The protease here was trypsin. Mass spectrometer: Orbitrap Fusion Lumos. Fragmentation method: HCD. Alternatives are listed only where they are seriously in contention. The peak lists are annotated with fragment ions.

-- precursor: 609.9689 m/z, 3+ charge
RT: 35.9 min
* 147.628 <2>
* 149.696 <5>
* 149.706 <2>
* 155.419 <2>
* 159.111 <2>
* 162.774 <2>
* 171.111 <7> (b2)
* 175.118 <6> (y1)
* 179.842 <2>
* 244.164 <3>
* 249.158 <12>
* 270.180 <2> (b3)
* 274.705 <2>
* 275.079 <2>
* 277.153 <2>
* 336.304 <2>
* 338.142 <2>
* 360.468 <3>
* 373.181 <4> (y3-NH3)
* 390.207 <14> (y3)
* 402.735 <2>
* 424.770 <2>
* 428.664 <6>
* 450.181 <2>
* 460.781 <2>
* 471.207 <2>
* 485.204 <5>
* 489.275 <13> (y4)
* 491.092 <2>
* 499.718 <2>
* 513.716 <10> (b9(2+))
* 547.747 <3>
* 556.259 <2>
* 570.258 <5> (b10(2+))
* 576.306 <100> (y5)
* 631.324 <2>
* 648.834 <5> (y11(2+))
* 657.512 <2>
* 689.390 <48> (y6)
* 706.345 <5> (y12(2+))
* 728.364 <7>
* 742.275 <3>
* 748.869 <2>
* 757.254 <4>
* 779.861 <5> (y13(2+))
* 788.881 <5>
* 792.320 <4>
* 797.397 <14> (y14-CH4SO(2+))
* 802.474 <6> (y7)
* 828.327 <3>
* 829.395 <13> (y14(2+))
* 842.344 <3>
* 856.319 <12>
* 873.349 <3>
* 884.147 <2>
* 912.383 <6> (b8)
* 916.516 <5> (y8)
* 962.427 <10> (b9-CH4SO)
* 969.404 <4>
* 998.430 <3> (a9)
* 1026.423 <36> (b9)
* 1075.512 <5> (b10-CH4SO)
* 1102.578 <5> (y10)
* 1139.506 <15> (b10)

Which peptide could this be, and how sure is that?
  AVVM[Oxidation]DH[Carbamidomethyl]DANIISVSQR 90%

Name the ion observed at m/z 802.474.
The ion observed at m/z 802.474 is y7. It represents the last 7 residues (IISVSQR), charge 1+.

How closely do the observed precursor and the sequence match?
Calculated m/z: 609.9721; error: -5.3 ppm.

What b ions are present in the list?
b2, b3, b8, b9 and b10.